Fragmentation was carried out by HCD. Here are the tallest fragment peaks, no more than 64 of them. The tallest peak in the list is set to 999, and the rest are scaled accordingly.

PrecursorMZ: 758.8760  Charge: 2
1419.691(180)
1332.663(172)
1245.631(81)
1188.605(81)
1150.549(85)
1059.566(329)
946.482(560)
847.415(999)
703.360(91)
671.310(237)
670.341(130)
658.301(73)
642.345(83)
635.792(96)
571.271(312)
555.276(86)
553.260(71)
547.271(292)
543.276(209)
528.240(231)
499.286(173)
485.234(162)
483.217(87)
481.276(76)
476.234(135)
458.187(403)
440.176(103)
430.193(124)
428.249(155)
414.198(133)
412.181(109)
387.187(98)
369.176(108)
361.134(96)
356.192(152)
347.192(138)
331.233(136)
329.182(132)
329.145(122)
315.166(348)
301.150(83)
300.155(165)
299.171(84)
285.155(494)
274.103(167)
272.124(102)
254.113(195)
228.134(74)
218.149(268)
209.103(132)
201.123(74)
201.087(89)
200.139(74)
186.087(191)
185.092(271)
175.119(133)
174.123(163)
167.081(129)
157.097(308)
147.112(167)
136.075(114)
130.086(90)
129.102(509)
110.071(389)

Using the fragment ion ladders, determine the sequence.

Precursor neutral mass is 1515.737 Da (m/z 758.8760, charge state 2+).

Stepping through the y ions from the C-terminus, beginning from water plus a proton (19.018):
y1 147.112: +128.094 = K
y2 218.149: +71.037 = A
y3 347.192: +129.043 = E
y4 476.234: +129.042 = E
y5 547.271: +71.037 = A
y? 703.360: +156.089 = a gap that fits R, or G + V (order open)
y? 847.415: +144.055 = a gap that fits G + S (order open)
y? 946.482: +99.067 = V
y? 1059.566: +113.084 = L/I
y? 1188.605: +129.039 = perhaps E
y? 1245.631: +57.026 = G
y? 1332.663: +87.032 = S
y? 1419.691: +87.028 = S
From the end of the y ladder to the whole peptide (MH+): 97.05 = P

b series read N-terminus first; origin at a proton (1.007):
b2 185.092: +184.085 = a gap that fits P + S (order open)
b3 272.124: +87.032 = S
b4 329.145: +57.021 = G
b5 458.187: +129.042 = perhaps E
b6 571.271: +113.084 = L/I
b7 670.341: +99.070 = V

Putting the steps together: PSSG[gap 129.042]LV[gap 144.055][gap 156.089]AEEAK. This is not a full sequence. L stands for leucine or isoleucine, which have the same mass.

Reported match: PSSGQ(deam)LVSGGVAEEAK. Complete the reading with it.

Q(deam) accounts for the 129.042 gap (calc. 129.043).
SG accounts for the 144.055 gap (calc. 144.053).
GV accounts for the 156.089 gap (calc. 156.090).
Calculated mass 1515.742 Da; observed 1515.737 Da.

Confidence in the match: near certain
Assignments: 129.102 = y1-H2O; 130.086 = y1-NH3; 147.112 = y1; 157.097 = a2; 167.081 = b2-H2O; 185.092 = b2; 200.139 = y2-H2O; 201.087 = internal AE; 201.123 = y2-NH3; 218.149 = y2; 228.134 = internal GVA; 254.113 = b3-H2O; 272.124 = b3; 274.103 = internal SGQ(deam); 285.155 = internal GGVA; 300.155 = internal GQ(deam)L; 301.150 = a4; 329.145 = b4; 329.182 = y3-H2O; 347.192 = y3; 361.134 = internal SSGQ(deam); 387.187 = internal SGQ(deam)L; 430.193 = a5; 440.176 = b5-H2O; 458.187 = b5; 476.234 = y4; 543.276 = a6; 547.271 = y5; 553.260 = b6-H2O; 571.271 = b6; 642.345 = a7; 670.341 = b7; 703.360 = y7; 847.415 = y9; 946.482 = y10; 1059.566 = y11; 1188.605 = y12; 1245.631 = y13; 1332.663 = y14; 1419.691 = y15